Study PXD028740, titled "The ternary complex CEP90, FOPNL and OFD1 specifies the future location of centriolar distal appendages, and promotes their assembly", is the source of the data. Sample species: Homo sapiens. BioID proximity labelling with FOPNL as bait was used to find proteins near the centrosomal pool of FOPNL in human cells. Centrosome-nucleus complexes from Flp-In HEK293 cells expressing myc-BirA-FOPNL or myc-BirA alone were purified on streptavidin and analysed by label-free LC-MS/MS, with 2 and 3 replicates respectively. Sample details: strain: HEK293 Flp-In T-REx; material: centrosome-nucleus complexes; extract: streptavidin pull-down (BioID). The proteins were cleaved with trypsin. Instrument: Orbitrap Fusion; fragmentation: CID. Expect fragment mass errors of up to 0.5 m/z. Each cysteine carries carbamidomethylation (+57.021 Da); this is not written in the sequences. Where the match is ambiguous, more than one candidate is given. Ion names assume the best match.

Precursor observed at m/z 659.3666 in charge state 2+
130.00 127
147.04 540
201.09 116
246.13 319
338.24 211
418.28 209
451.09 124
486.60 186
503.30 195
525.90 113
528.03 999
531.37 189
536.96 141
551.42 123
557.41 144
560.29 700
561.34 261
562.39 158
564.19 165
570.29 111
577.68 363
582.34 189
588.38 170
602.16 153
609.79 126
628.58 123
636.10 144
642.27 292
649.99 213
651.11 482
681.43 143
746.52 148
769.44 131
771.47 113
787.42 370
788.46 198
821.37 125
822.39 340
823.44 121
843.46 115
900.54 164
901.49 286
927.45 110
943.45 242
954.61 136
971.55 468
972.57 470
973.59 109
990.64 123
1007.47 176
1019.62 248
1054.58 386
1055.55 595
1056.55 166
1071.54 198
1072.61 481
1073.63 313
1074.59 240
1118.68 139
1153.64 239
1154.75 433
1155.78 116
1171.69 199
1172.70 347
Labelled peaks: y1 at 147.04, b2 at 201.09, y2 at 246.13, y4 at 418.28, y5 at 531.37, b10^2 at 536.96, b5-17 at 570.29, b7-18 at 769.44, b7 at 787.42, b7 M+1 at 788.46, y8-17 at 843.46, b8 at 900.54, b9-17 at 954.61, b9 at 971.55, b10-18 at 1054.58, b10-17 at 1055.55, b10-17 M+1 at 1056.55, b10 at 1072.61, b10 M+1 at 1073.63, b11-18 at 1153.64, b11 at 1171.69
Candidates, best first:
- LSKEETVLATVQ	secure
Mods: none | Chemical formula: C57H100N14O21 | Precursor mass error: -0.1 ppm | Intensity explained: 36% | Bond coverage: 6 of 11 | Source protein: Dolichyl-diphosphooligosaccharide--protein glycosyltransferase subunit 2 (RPN2, P04844) | Residues: 152-163 | Organism: Homo sapiens | Measured neutral mass: 1316.719 Da | Order taken from the database: L1-S2, K3-V7